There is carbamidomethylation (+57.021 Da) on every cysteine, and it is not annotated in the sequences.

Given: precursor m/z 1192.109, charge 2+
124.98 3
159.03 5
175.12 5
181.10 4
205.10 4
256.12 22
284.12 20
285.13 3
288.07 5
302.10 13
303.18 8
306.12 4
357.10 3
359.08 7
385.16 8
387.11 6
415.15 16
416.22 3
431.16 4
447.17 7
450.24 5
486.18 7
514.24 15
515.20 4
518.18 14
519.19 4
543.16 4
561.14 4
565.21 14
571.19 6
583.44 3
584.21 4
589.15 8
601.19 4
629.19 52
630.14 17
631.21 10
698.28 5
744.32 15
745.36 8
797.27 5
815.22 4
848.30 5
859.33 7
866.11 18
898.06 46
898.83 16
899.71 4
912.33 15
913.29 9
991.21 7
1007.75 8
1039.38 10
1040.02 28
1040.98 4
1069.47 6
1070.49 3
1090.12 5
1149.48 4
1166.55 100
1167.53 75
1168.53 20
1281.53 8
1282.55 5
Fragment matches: 175.12 [y1 +R]; 431.16 [y3 +QQ]; 518.18 [y4 +S]; 744.32 [y6 +LL]; 859.33 [y7 +D]; 1069.47 [y9 +PL]; 1166.55 [y10 +P]; 1281.53 [y11 +D]; 898.06 [y16++]; 1040.02 [y18++ +PW]; 1090.12 [y19++ +T]; 205.10 [b2 +GF]; 306.12 [b3 +T]; 589.15 [b5 +PW]; 1149.48 [y10-NH3]; 288.07 [b3-H2O]; 385.16 [b4-H2O]; 571.19 [b5-H2O]; 561.14 [a5]; 159.03 [immonium W]; 519.19 [y4 isotope]; 745.36 [y6 isotope]; 1070.49 [y9 isotope]; 1167.53 [y10 isotope]; 1282.55 [y11 isotope]
Candidate sequences:
* GFTPWPGM(ox)IVDPPLDLLSQQR - 99%
Chemical formula: C109H167N27O31S; Monoisotopic mass: 2382.2042 Da; Explained intensity: 50%; Source protein: Cytokine-like nuclear factor N-PAC (Ndf, Q8T079); Position in protein: 32-52; Observed mass: 2382.203 Da

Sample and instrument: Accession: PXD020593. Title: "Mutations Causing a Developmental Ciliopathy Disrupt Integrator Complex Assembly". Species in the dataset: Drosophila melanogaster and Homo sapiens. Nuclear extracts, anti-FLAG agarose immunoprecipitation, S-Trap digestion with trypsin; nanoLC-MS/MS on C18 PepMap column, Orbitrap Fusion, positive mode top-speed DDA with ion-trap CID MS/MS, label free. Proteins were subjected to digestion with trypsin. Instrument of acquisition: Orbitrap Fusion. The fragment scans are low resolution (about ±0.5 m/z).